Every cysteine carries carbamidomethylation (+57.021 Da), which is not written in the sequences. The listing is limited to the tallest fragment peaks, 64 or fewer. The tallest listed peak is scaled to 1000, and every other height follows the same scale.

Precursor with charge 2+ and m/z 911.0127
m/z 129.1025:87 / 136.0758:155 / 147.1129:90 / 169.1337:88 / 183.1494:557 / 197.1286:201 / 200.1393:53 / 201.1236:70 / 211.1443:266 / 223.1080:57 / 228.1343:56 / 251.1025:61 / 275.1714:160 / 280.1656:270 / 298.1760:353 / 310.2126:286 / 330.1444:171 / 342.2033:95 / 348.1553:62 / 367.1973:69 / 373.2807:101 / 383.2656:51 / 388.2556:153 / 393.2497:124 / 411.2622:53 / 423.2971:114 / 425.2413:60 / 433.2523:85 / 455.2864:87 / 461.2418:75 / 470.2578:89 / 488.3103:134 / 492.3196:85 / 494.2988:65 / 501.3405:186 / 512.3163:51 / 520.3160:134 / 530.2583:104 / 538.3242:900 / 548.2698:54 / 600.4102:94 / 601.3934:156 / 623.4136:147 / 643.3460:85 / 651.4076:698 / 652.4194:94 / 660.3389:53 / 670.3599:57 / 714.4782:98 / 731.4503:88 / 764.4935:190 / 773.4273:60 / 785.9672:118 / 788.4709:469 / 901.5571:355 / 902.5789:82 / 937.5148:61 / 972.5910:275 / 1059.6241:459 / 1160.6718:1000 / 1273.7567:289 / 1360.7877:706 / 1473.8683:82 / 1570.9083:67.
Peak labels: 147.11 y1+, 275.17 y3+, 388.26 y4+, 501.34 y5+, 600.41 y6+, 731.45 y7+, 788.47 y8+, 901.56 y9+, 972.59 y10+, 1059.62 y11+, 1160.67 y12+, 1273.76 y13+, 1360.79 y14+, 1473.87 y15+, 785.97 y16++, 251.10 b2+, 348.16 b3+, 461.24 b4+, 548.27 b5+, 129.10 y1-H2O+, 200.14 y2-H2O+, 201.12 y2-NH3+, 330.14 b3-H2O+, 530.26 b5-H2O+, 643.35 b6-H2O+, 223.11 a2+, 183.15 internal PI-CO, 211.14 internal PI, 280.17 internal SPI-H2O, 298.18 internal SPI, 383.27 internal VLLG, 411.26 internal PISI, 136.08 imm. Y
ID: YSPISITSALGMVLLGAK [99%]
Modifications: none
Calculated monoisotopic mass: 1820.0118 Da
Precursor error: -0.5 ppm
Share of listed intensity explained: 61%
Observed mass: 1820.011 Da
Order not fixed by the main ion series: Y1-S2, G16-A17

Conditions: The sample originates from Homo sapiens. Experimental condition: material: lung tissue; clinical group: lung adenocarcinoma tumor; method: nanoLC-MS/MS, Q Exactive Plus, data-dependent, label-free. Fragmentation type: HCD.